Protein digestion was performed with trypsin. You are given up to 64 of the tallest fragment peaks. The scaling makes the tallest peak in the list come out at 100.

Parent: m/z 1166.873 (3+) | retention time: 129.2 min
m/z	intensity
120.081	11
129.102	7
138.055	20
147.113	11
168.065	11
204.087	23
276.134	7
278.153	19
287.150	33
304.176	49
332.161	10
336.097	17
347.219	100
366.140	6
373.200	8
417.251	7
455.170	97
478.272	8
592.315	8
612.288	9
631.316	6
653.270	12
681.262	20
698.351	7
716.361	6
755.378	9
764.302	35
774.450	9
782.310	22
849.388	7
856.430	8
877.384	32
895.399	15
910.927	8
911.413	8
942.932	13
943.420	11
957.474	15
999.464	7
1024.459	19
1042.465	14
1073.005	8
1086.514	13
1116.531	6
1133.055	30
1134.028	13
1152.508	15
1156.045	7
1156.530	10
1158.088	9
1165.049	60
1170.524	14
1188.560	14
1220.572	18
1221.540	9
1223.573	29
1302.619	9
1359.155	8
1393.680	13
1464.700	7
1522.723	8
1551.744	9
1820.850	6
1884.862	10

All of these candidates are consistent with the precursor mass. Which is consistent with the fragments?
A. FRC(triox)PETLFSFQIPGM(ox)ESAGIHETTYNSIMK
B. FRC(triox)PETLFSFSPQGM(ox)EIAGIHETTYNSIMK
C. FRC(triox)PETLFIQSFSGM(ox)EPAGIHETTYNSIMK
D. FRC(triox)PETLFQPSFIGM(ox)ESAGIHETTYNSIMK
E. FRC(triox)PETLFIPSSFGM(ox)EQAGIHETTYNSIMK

Best fit: D
Looking at matched b and y ions, we get 24 for A, 21 for B, 21 for C, 29 for D and 21 for E.

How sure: high, 90%
Assigned peaks:
b3: 455.170
y21(2+): 1165.049
b2: 304.176
b6-H2O: 764.302
b2-NH3: 287.150
b7-H2O: 877.384
y21-CH4SO(2+): 1133.055
y10: 1223.573
b6: 782.310
b5: 681.262
y2: 278.153
b8-H2O: 1024.459
y22-NH3(2+): 1220.572
b7: 895.399
y8: 957.474
b9-H2O: 1152.508
b8: 1042.465
b9: 1170.524
y9: 1086.514
y17(2+): 942.932
y12: 1393.680
a5: 653.270
y1: 147.113
Imm-F: 120.081
y17: 1884.862
internal PSF: 332.161
y21-NH3(2+): 1156.530
y14: 1551.744
y23(2+): 1302.619
y10(2+): 612.288
y6: 755.378
y5: 592.315
y4: 478.272
y19(2+): 1073.005
y7: 856.430
y27(2+): 1522.723
y17-CH4SO(2+): 910.927
y24(2+): 1359.155
y21-H2O(2+): 1156.045
y18(2+): 999.464
y1-H2O: 129.102
y13: 1464.700
internal FQ: 276.134
y20(2+): 1116.531
y17-CH4SO: 1820.850
internal PETLFQ: 716.361